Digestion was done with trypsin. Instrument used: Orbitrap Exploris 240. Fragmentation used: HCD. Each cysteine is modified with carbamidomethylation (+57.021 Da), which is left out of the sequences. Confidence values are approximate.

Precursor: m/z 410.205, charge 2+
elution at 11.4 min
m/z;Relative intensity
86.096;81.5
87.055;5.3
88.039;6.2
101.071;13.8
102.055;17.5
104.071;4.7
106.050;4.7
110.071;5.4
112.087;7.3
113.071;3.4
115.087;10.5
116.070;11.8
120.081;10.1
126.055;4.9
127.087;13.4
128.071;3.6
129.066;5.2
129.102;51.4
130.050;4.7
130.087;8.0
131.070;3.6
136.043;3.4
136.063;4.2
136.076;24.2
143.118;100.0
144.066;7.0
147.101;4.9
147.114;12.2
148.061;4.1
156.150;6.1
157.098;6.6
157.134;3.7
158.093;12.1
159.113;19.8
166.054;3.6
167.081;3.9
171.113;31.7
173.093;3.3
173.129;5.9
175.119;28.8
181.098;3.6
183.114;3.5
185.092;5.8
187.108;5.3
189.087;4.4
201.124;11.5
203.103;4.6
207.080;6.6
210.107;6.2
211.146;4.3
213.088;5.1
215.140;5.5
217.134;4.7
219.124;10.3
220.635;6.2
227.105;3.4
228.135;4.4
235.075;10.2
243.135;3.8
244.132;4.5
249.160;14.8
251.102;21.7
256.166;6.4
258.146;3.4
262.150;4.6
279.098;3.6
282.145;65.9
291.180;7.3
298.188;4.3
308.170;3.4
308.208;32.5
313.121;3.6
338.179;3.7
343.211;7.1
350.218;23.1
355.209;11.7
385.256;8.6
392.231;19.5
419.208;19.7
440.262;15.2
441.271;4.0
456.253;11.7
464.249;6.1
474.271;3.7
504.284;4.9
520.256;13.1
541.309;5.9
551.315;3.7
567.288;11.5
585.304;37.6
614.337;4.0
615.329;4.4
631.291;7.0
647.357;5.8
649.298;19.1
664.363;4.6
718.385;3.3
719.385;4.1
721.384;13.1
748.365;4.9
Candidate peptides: {"GLETPM(ox)R": "90%"}
Mods: oxidation on M6
Theoretical neutral mass: 818.3956 Da
Share of listed intensity explained: 40%
Bonds covered: 4 of 6
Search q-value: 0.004
Precursor neutral mass: 818.395 Da
Fragment matches:
ion	m/z
imm. L/I	86.096
imm. E	102.055
imm. R-NH3	112.087
a2	143.118
y1-NH3	158.093
b2	171.113
y1	175.119
b3-H2O	282.145
y3-CH4SO	355.209
y3	419.208
y4	520.256
y5-CH4SO	585.304
y5-H2O	631.291
y5	649.298